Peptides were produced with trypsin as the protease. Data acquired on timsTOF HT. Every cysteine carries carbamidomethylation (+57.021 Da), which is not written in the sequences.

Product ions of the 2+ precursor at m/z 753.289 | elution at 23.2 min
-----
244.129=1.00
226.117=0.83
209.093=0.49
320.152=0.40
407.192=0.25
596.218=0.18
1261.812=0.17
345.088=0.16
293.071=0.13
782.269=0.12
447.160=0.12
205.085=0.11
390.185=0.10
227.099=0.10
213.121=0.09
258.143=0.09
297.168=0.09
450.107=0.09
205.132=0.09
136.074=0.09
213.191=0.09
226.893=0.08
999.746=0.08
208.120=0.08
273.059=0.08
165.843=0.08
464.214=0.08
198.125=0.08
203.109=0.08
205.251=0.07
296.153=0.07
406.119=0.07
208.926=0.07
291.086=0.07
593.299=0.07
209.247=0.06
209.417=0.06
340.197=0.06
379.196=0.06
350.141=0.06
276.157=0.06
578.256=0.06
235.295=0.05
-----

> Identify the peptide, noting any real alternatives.
DKYGEMADCCEK (0.99)

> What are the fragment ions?
immonium Y	136.074
b_2-H2O	226.117
b_2-NH3	227.099
b_2	244.129
y_2-H2O	258.143
y_2	276.157
a_3	379.196
b_3	407.192
b_4	464.214
y_4	596.218